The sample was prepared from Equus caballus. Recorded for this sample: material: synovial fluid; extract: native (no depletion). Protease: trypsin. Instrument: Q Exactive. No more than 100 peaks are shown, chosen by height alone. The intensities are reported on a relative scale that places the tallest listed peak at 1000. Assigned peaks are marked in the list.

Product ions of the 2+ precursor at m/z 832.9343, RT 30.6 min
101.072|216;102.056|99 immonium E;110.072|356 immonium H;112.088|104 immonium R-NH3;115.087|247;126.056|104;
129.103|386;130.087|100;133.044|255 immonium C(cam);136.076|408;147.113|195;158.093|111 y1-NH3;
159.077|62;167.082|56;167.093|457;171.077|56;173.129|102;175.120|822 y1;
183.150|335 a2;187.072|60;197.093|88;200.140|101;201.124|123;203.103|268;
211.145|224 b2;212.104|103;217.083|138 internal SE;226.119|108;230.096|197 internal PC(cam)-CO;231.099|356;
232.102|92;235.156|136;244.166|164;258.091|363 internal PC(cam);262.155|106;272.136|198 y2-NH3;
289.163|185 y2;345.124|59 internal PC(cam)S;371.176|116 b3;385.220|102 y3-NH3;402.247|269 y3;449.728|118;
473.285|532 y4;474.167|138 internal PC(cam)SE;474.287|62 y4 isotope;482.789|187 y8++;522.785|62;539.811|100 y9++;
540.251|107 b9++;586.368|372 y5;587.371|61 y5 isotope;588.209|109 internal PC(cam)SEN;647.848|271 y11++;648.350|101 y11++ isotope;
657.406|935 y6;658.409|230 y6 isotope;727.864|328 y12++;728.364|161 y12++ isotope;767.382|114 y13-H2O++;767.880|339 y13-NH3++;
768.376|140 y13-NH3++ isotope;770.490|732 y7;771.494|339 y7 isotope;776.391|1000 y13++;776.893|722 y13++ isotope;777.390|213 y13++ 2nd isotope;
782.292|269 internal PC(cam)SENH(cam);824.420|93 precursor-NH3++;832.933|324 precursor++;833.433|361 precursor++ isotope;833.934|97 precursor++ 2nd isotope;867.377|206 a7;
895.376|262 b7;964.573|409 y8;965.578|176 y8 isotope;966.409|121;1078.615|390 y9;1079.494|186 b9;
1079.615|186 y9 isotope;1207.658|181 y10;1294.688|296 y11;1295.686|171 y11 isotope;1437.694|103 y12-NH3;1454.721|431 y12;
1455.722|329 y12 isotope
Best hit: LPC(cam)SENH(cam)LALALNR
Certainty: 0.90
Runners-up: nothing close
Mods: carbamidomethylation on C3 and carbamidomethylation on H7 | Formula: C70H117N23O22S | Calculated monoisotopic mass: 1663.8464 Da | Precursor error: +4.6 ppm | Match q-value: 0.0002